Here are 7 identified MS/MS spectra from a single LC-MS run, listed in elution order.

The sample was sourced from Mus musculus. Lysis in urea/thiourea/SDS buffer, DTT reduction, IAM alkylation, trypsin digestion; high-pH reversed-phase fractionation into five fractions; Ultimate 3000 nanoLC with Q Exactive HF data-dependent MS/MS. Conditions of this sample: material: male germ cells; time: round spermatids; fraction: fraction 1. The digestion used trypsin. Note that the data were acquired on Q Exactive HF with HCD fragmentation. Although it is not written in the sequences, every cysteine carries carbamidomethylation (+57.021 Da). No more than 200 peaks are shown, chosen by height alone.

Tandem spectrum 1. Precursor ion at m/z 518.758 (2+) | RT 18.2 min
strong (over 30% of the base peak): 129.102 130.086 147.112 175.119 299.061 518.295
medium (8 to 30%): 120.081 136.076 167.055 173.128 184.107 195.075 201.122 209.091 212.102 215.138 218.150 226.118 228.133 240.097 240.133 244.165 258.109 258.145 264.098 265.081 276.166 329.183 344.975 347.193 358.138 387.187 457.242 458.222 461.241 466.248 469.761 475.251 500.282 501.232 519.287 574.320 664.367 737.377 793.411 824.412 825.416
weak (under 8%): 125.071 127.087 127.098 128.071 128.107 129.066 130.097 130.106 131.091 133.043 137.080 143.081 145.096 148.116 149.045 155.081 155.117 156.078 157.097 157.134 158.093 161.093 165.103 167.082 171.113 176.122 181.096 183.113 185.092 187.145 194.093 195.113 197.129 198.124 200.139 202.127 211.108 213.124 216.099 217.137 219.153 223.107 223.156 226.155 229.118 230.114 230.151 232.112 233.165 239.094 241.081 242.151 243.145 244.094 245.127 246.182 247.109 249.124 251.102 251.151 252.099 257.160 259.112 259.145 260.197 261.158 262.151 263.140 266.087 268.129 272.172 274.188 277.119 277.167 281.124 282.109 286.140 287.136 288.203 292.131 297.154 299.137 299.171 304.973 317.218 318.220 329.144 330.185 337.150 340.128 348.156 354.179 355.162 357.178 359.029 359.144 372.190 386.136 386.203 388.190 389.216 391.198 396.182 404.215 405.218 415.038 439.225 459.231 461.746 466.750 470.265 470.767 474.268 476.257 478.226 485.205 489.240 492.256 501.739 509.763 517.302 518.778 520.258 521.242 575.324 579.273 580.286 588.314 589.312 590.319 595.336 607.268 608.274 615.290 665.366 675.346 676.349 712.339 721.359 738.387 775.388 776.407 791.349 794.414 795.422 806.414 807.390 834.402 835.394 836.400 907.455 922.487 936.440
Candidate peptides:
  NPSYVQEAK as its M+1 isotope - 0.99
PTMs: none; Molecular formula: C45H70N12O16; Calculated mass: 1034.5033 Da; Share of listed intensity explained: 36%
Annotation: y1 at 147.112, y2 at 218.150, y3 at 347.193, y4 at 475.251, y5 at 574.320, y6 at 737.377, y7 at 824.412, y8^2 at 461.241, b2 at 212.102, b3 at 299.137, y1-H2O at 129.102, y1-NH3 at 130.086, y2-H2O at 200.139, y2-NH3 at 201.122, y3-H2O at 329.183, y4-H2O at 457.242, y4-NH3 at 458.222, y7-H2O at 806.414, y7-NH3 at 807.390, b2-H2O at 194.093, b2-NH3 at 195.075, b3-H2O at 281.124, b3-NH3 at 282.109, a2 at 184.107, int. QEA at 329.144, int. PSY at 348.156, int. VQE at 357.178, int. YVQ at 391.198, int. SYVQ at 478.226, Y immonium at 136.076, y1-H2O+i at 130.106, y1-NH3+i at 131.091, Y immonium+i at 137.080, y1+i at 148.116, y2-NH3+i at 202.127, y2+i at 219.153, y3-H2O+i at 330.185, y8^2+i at 461.746, y4+i at 476.257, y5+i at 575.324, y6+i at 738.387, y7+i at 825.416

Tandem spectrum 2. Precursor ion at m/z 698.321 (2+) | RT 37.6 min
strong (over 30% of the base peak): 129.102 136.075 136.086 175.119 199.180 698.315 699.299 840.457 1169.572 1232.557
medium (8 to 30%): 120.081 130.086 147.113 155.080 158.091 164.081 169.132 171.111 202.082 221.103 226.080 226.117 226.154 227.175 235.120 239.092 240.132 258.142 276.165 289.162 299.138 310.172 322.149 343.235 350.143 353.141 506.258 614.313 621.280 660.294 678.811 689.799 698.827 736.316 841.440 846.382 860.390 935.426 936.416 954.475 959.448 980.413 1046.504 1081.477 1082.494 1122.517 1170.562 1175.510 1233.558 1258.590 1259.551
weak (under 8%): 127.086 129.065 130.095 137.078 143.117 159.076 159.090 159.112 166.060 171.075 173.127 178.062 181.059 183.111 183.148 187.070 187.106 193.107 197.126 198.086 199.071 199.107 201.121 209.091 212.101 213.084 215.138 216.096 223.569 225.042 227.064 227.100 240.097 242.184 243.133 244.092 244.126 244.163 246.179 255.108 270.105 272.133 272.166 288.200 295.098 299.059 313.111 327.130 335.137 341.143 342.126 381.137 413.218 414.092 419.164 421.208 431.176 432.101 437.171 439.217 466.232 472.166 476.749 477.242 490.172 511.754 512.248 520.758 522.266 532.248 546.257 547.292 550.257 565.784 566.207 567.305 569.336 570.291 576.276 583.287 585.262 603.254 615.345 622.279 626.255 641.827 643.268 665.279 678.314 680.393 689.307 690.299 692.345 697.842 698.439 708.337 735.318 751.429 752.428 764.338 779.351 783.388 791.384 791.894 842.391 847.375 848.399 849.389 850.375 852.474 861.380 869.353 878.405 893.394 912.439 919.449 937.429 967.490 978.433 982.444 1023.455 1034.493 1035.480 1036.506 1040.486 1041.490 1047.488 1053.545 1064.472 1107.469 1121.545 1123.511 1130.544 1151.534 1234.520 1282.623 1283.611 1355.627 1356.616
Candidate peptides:
  (+26.02)-HGESLWNQENR - 0.85
PTMs: an acetaldehyde adduct on the N-terminus; Calculated mass: 1394.6327 Da; Share of listed intensity explained: 26%
Annotation: y1 at 175.119, y2 at 289.162, y4 at 546.257, y5 at 660.294, y6 at 846.382, y7 at 959.448, y8 at 1046.504, y10 at 1232.557, b1 at 164.081, b2 at 221.103, b3 at 350.143, b4 at 437.171, b5 at 550.257, b7 at 850.375, b8 at 978.433, b9 at 1107.469, y1-NH3 at 158.091, y2-NH3 at 272.133, y5-NH3 at 643.268, b4-H2O at 419.164, b5-H2O at 532.248, a1 at 136.086, a2 at 193.107, a3 at 322.149, a5 at 522.266, p-H2O^2 at 689.307, p-NH3^2 at 689.799, p^2 at 698.315, W immonium at 159.090, p-NH3^2+i at 690.299, y10+i at 1233.558

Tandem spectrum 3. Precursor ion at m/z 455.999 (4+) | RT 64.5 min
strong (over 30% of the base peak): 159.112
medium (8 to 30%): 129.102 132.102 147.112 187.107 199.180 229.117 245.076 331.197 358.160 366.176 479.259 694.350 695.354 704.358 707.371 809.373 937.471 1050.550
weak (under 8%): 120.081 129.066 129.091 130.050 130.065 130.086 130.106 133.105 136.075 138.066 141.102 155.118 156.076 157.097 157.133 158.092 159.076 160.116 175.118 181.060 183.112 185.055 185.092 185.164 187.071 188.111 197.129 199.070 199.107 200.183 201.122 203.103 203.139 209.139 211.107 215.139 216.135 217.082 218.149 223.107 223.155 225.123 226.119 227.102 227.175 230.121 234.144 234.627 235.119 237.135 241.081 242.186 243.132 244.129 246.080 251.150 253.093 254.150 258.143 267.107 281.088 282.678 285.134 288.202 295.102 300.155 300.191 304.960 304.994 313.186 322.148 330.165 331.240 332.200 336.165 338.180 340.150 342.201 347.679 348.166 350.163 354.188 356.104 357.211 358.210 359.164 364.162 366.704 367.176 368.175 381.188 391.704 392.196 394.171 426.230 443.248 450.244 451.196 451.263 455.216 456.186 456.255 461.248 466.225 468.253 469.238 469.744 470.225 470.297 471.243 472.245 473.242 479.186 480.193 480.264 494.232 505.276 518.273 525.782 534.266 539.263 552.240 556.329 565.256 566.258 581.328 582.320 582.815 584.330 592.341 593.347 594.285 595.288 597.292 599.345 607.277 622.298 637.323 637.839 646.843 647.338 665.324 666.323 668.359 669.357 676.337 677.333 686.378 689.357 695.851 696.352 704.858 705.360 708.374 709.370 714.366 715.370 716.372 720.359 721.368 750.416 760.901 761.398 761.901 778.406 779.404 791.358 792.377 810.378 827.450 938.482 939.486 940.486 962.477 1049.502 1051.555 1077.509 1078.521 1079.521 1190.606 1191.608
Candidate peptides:
  SVLLDEILKDPEHPSK as its M+1 isotope - 0.99
PTMs: none; Molecular formula: C81H134N20O27; Calculated mass: 1818.9727 Da; Share of listed intensity explained: 65%
Annotation: y1 at 147.112, y2 at 234.144, y3 at 331.197, y4 at 468.253, y4^2 at 234.627, y5 at 597.292, y6 at 694.350, y6^2 at 347.679, y7 at 809.373, y8 at 937.471, y8^2 at 469.238, y9 at 1050.550, y9^2 at 525.782, y10^2 at 582.320, y11^2 at 646.843, y12^2 at 704.358, y13^2 at 760.901, b2 at 187.107, b3 at 300.191, y1-H2O at 129.102, y1-NH3 at 130.086, y2-H2O at 216.135, y3-H2O at 313.186, y3-H2O^2 at 157.097, y4-H2O at 450.244, y4-NH3^2 at 226.119, y6-H2O at 676.337, y7-H2O at 791.358, y11-H2O^2 at 637.839, b12-NH3^2 at 668.359, a2 at 159.112, int. PS at 185.092, int. PE-CO at 199.107, int. LL-CO at 199.180, int. LD-CO at 201.122, int. EI-CO at 215.139, int. DE-CO at 217.082, int. EI-H2O at 225.123, int. PE at 227.102, int. LL at 227.175, int. LD at 229.117, int. HP at 235.119, int. LK at 242.186, int. EI at 243.132, int. KD at 244.129, int. DE at 245.076, int. EH at 267.107, int. HPS at 322.148, int. LDE-H2O at 340.150, int. LLD at 342.201, int. LKD at 357.211, int. LDE at 358.160, int. PEH at 364.162, int. KDPE at 470.225, int. ILKD at 470.297, int. LLDE at 471.243, int. DPEH at 479.186, a2+i at 160.116, b2+i at 188.111, int. LL-CO+i at 200.183, int. LD+i at 230.121, int. DE+i at 246.080, y3+i at 332.200, int. LDE+i at 359.164, y8^2+i at 469.744, int. LLDE+i at 472.245, int. DPEH+i at 480.193, y6+i at 695.354, y6+2i at 696.352, y12^2+i at 704.858, y12^2+2i at 705.360, y13^2+i at 761.398, y13^2+2i at 761.901, y7+i at 810.378, y8+i at 938.482, y8+2i at 939.486, y8+3i at 940.486, y9+i at 1051.555

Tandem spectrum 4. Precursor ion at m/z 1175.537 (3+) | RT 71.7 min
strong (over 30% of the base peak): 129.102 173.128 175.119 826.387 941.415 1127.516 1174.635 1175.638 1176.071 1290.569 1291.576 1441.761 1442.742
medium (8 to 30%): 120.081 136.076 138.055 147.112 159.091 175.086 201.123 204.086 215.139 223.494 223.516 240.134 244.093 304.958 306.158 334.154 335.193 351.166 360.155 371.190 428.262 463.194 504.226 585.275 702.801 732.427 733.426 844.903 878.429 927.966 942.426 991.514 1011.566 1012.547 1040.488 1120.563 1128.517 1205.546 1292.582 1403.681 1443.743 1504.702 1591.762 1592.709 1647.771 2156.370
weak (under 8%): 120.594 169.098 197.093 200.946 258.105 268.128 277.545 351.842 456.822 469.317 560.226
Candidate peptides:
  TVSTDVEKESEGAAENVDASTLYSVDTNFESTK as its M+1 isotope - 0.90
PTMs: none; Molecular formula: C147H231N37O63; Calculated mass: 3522.6009 Da; Share of listed intensity explained: 39%
Annotation: y1 at 147.112, y3 at 335.193, y5^2 at 306.158, y7 at 826.387, y8 at 941.415, y9 at 1040.488, y10 at 1127.516, y11 at 1290.569, y12 at 1403.681, y13 at 1504.702, y14 at 1591.762, b2 at 201.123, b5 at 504.226, b11 at 1205.546, y1-H2O at 129.102, y3-H2O^2 at 159.091, b4-H2O at 371.190, b6-H2O at 585.275, a2 at 173.128, F immonium at 120.081, Y immonium at 136.076, y8+i at 942.426, y10+i at 1128.517, y11+i at 1291.576, y11+2i at 1292.582

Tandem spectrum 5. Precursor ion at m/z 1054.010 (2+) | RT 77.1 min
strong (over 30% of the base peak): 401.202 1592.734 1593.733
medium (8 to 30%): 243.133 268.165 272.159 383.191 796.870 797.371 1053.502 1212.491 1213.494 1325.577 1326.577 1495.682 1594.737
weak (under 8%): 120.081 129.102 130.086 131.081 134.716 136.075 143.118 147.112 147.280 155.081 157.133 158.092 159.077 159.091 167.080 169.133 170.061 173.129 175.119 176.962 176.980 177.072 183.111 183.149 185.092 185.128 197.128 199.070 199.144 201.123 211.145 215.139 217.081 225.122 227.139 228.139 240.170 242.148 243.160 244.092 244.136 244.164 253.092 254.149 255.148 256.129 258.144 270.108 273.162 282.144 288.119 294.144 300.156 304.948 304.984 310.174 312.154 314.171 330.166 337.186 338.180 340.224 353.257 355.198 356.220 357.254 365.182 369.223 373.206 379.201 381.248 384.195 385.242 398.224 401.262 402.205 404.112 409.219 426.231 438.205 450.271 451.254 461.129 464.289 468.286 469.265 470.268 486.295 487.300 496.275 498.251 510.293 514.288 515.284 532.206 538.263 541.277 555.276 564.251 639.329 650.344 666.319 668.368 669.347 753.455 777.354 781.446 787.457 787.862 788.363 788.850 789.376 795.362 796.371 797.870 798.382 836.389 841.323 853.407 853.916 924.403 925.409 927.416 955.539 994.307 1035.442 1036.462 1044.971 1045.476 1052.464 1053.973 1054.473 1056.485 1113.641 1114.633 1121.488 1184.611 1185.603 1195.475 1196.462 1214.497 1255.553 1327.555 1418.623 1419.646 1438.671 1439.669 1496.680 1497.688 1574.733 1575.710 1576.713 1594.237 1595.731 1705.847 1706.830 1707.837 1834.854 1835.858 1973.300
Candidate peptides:
  SAIELPGILCQEEQEAYR as its M+1 isotope - 0.99
PTMs: only the fixed ones; Molecular formula: C90H144N24O32S; Calculated mass: 2105.0099 Da; Share of listed intensity explained: 78%
Annotation: y1 at 175.119, y2 at 338.180, y3 at 409.219, y4 at 538.263, y5 at 666.319, y6 at 795.362, y7 at 924.403, y9 at 1212.491, y10 at 1325.577, y11 at 1438.671, y12 at 1495.682, y13 at 1592.734, y13^2 at 796.870, y14^2 at 853.407, y15 at 1834.854, b2 at 159.077, b3 at 272.159, b4 at 401.202, b5 at 514.288, b7 at 668.368, b8 at 781.446, y1-NH3 at 158.092, y6-H2O at 777.354, y8-NH3 at 1035.442, y9-NH3 at 1195.475, y13-H2O at 1574.733, y13-NH3 at 1575.710, y13-H2O^2 at 787.862, y13-NH3^2 at 788.363, b3-H2O at 254.149, b4-H2O at 383.191, b5-H2O at 496.275, b7-H2O at 650.344, a2 at 131.081, a4 at 373.206, a5 at 486.295, a8 at 753.455, int. PG at 155.081, int. AI-CO at 157.133, int. LP-CO at 183.149, int. AI at 185.128, int. LP at 211.145, int. IE-CO at 215.139, int. IE-H2O at 225.122, int. IE at 243.133, int. LPG at 268.165, int. AIE at 314.171, int. IEL at 356.220, int. LPGI at 381.248, int. PGILC at 541.277, Y immonium at 136.075, int. IE+i at 244.136, b3+i at 273.162, b4-H2O+i at 384.195, b4+i at 402.205, a5+i at 487.300, y6+i at 796.371, y13^2+i at 797.371, y13^2+2i at 797.870, y14^2+i at 853.916, y7+i at 925.409, y9+i at 1213.494, y9+2i at 1214.497, y10+i at 1326.577, y11+i at 1439.669, y12+i at 1496.680, y12+2i at 1497.688, y13-NH3+i at 1576.713, y13+i at 1593.733, y13+2i at 1594.737, y13+3i at 1595.731, y15+i at 1835.858

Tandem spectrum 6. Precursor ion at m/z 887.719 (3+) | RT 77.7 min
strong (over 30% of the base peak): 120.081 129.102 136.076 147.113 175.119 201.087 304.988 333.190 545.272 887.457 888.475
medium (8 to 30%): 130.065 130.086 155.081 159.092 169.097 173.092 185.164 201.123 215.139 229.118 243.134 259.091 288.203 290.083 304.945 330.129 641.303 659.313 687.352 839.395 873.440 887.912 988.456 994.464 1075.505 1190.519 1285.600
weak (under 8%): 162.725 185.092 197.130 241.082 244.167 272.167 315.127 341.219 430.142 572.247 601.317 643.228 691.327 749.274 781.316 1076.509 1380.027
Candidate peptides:
  AEELESFCEGGM(+15.99)LDSDTLNPDWK as its M+2 isotope - 0.90
PTMs: oxidation on M12; Molecular formula: C112H167N27O44S2; Calculated mass: 2658.1102 Da; Share of listed intensity explained: 52%
Annotation: y1 at 147.113, y2 at 333.190, y4 at 545.272, y5 at 659.313, y7 at 873.440, y9 at 1075.505, y10 at 1190.519, b2 at 201.087, b3 at 330.129, b5 at 572.247, y1-H2O at 129.102, y1-NH3 at 130.086, y5-H2O at 641.303, y11-H2O at 1285.600, a2 at 173.092, int. LD-CO at 201.123, int. TL at 215.139, int. LD at 229.118, int. EE-H2O at 241.082, int. EL at 243.134, int. EE at 259.091, F immonium at 120.081, W immonium at 159.092, y9+i at 1076.509

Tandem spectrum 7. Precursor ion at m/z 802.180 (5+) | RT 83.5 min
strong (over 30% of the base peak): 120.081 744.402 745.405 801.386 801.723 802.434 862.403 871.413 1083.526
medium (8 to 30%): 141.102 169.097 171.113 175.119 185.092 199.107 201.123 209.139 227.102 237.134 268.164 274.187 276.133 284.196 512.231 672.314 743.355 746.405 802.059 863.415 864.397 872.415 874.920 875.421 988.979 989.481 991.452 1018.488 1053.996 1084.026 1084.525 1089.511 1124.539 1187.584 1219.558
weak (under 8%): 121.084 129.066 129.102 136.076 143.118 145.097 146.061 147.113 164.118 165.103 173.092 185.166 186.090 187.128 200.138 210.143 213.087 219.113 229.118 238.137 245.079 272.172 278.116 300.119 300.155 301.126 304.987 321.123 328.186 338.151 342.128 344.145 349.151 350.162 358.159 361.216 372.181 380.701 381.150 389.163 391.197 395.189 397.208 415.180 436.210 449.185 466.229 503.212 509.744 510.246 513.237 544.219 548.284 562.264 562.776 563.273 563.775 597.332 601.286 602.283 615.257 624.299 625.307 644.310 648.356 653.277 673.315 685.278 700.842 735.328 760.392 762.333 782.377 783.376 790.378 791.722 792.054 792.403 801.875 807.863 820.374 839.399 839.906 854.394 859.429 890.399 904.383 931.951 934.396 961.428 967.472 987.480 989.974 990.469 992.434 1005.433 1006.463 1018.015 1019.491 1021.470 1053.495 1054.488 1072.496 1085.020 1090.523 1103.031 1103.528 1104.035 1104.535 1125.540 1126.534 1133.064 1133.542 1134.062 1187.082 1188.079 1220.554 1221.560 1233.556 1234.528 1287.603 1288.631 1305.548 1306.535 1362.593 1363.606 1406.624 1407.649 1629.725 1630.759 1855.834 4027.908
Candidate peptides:
  KEVEDAAQFATTDPEPAVEDIANYLYHQDPPFEVR as its M+2 isotope - 0.98
PTMs: none; Molecular formula: C179H262N44O61; Calculated mass: 4003.8752 Da; Share of listed intensity explained: 54%
Annotation: y1 at 175.119, y2 at 274.187, y6 at 744.402, y7 at 859.429, y8 at 987.480, y9 at 1124.539, y9^2 at 562.776, y10 at 1287.603, y10^2 at 644.310, y11^2 at 700.842, y12^2 at 782.377, y13^2 at 839.399, y14^2 at 874.920, y16^2 at 988.979, y17^2 at 1053.495, y18^2 at 1103.031, y20^2 at 1187.082, y20^3 at 791.722, b5 at 601.286, b6 at 672.314, b7 at 743.355, b7^2 at 372.181, b8 at 871.413, b8^2 at 436.210, b9 at 1018.488, b9^2 at 509.744, b10 at 1089.511, b13 at 1406.624, b20^2 at 1072.496, b8-NH3 at 854.394, b15-H2O^2 at 807.863, b19-NH3^2 at 1006.463, int. PA-CO at 141.102, int. AV-CO at 143.118, int. AT-CO at 145.097, int. PA at 169.097, int. AV at 171.113, int. AT at 173.092, int. DP-CO at 185.092, int. PE-CO at 199.107, int. EV-CO at 201.123, int. DP at 213.087, int. FA at 219.113, int. PE at 227.102, int. EV at 229.118, int. ED at 245.079, int. PAV at 268.164, int. QF at 276.133, int. AVE at 300.155, int. YH at 301.126, int. DPE at 342.128, int. VED at 344.145, int. ANY at 349.151, int. EVE at 358.159, int. HQD at 381.150, int. ATTD at 389.163, int. NYL at 391.197, int. PEPA at 395.189, int. EPAV at 397.208, int. VEDA at 415.180, int. PAVED at 512.231, F immonium at 120.081, Y immonium at 136.076, F immonium+i at 121.084, b9^2+i at 510.246, int. PAVED+i at 513.237, y9^2+i at 563.273, y9^2+2i at 563.775, b6+i at 673.315, y6+i at 745.405, y6+2i at 746.405, y20^3+i at 792.054, y13^2+i at 839.906, b8+i at 872.415, y14^2+i at 875.421, y16^2+i at 989.481, y16^2+2i at 989.974, y16^2+3i at 990.469, b9+i at 1019.491, y17^2+i at 1053.996, y17^2+2i at 1054.488, b10+i at 1090.523, y18^2+i at 1103.528, y18^2+2i at 1104.035, y18^2+3i at 1104.535, y9+i at 1125.540, y9+2i at 1126.534, y20^2+i at 1187.584, y20^2+2i at 1188.079